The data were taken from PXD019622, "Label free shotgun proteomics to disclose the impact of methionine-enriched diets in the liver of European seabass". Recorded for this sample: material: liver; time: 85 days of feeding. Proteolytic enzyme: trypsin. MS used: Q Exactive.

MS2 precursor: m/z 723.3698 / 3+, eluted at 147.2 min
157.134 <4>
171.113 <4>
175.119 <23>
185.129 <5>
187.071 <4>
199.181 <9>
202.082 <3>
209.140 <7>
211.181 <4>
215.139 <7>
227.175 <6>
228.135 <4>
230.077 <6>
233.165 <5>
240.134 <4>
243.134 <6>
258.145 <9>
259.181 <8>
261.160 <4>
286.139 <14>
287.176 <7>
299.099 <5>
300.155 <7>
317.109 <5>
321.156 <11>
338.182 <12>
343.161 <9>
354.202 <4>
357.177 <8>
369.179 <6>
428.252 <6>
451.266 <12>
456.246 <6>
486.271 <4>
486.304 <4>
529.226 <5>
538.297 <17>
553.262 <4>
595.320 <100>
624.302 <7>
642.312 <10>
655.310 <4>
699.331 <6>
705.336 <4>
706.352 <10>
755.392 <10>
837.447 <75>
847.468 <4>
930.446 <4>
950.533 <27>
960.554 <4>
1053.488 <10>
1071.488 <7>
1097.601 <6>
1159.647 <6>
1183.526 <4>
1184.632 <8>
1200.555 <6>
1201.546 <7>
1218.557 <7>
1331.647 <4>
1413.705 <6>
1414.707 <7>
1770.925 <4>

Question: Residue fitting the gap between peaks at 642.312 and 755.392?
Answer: Measured gap 113.080 versus residue mass 113.084: a match to leucine or isoleucine (L/I).

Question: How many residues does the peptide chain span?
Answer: 20 amino acid residues.

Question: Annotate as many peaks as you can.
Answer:
175.119	y1
338.182	y2
451.266	y3
538.297	y4
595.320	y5
837.447	y7
950.533	y8
1097.601	y9
1184.632	y10
1413.705	y12
286.139	b3
343.161	b4
456.246	b5
642.312	b7
755.392	b8
1071.488	b11
1218.557	b12
1331.647	b13
321.156	y2-NH3
706.352	y6-H2O
553.262	b6-H2O
624.302	b7-H2O
1053.488	b11-H2O
1200.555	b12-H2O
1201.546	b12-NH3
258.145	a3
428.252	a5
157.134	int. AI-CO
171.113	int. GI
185.129	int. AI
187.071	int. DA
199.181	int. LL-CO
202.082	int. ND-CO
215.139	int. LE-CO
227.175	int. LL
228.135	int. IN
230.077	int. ND
233.165	int. FL-CO
243.134	int. LE
261.160	int. FL
299.099	int. NDS-H2O
300.155	int. LDA
317.109	int. NDS
357.177	int. GLDA
1414.707	y12 13C

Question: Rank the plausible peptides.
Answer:
1. DGIGLDAINDSFLLEGSIYR | near certain

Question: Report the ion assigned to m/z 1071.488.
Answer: m/z 1071.488 is identified as b11, representing the first 11 residues (DGIGLDAINDS), charge 1+.